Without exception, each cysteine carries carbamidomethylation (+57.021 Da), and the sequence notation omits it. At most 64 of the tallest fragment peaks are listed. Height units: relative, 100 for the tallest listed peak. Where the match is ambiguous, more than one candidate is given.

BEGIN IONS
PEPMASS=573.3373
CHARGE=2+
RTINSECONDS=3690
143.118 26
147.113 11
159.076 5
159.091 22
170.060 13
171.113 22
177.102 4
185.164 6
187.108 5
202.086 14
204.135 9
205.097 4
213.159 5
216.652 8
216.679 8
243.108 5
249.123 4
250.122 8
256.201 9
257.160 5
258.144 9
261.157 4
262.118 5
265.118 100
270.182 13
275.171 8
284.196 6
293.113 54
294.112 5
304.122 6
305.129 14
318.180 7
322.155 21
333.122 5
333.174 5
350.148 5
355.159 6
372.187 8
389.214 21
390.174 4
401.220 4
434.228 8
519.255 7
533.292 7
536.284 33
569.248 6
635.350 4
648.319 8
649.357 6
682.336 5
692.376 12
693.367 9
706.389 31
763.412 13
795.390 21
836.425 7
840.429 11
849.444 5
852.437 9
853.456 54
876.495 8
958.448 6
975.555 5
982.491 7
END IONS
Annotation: 147.11 is y1, 261.16 is y2, 635.35 is y6, 318.18 is y6 2+, 692.38 is y7, 763.41 is y8, 876.50 is y9, 171.11 is b2, 270.18 is b3, 143.12 is a2
First choice: AVVLAGFGGLNK
Confidence: confident
Could also be: none close
Modified residues: none; Chemical formula: C53H88N14O14; Theoretical neutral mass: 1144.6604 Da; Intensity explained: 15%; Backbone bonds with an ion: 7 of 11; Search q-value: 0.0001; Protein: Vesicle amine transport 1 like (VAT1L, F6RA71); Organism: Bos taurus

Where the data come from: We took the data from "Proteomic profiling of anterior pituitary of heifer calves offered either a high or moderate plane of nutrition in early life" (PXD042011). Source organism: Bos taurus. Experimental condition: material: anterior pituitary; treatment: high plane of nutrition; time: 21 weeks of age. Digested with trypsin. Which instrument and fragmentation? Q Exactive HF and HCD.